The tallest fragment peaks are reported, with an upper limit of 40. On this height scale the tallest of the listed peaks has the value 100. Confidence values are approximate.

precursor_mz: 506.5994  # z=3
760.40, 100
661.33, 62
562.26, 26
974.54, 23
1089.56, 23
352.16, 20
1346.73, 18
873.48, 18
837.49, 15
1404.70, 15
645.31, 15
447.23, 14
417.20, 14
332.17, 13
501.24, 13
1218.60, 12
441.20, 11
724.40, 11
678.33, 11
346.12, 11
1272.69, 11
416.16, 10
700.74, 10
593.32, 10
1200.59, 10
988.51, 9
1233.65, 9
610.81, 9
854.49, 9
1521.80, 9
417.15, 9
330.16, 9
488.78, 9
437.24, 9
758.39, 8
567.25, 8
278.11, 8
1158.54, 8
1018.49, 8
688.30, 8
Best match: ISVETDIVVDHYK (very high, 99%)
Monoisotopic mass: 1516.7773 Da; Specificity: one end was not made by the enzyme
Identified fragments:
760.40, 100 (y6+)
661.33, 62 (y5+)
562.26, 26 (y4+)
974.54, 23 (unknown)
1089.56, 23 (y9+)
352.16, 20 (internal VDH)
1346.73, 18 (unknown)
873.48, 18 (y7+)
837.49, 15 (unknown)
1404.70, 15 (y12+)
645.31, 15 (b6+)
447.23, 14 (y3+)
417.20, 14 (unknown)
332.17, 13 (unknown)
501.24, 13 (unknown)
1218.60, 12 (y10+)
441.20, 11 (unknown)
724.40, 11 (unknown)
678.33, 11 (unknown)
346.12, 11 (internal ETD)
1272.69, 11 (unknown)
416.16, 10 (internal DHY)
700.74, 10 (unknown)
593.32, 10 (unknown)
1200.59, 10 (y10-H2O+)
988.51, 9 (y8+)
1233.65, 9 (unknown)
610.81, 9 (unknown)
854.49, 9 (unknown)
1521.80, 9 (unknown)
417.15, 9 (unknown)
330.16, 9 (internal VET)
488.78, 9 (unknown)
437.24, 9 (y7++)
758.39, 8 (b7+)
567.25, 8 (unknown)
278.11, 8 (unknown)
1158.54, 8 (unknown)
1018.49, 8 (unknown)
688.30, 8 (unknown)

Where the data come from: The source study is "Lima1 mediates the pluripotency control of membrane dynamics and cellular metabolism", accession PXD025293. Organism of origin: Mus musculus. Sample details: treatment: proximity-dependent biotinylation of Lima1 interactors; extract: anti-biotin antibody enrichment of biotinylated peptides. The proteins underwent trypsin digestion. Instrument | timsTOF Pro. Fragment m/z values are singly charged equivalents where a charge could be assigned, and as recorded otherwise.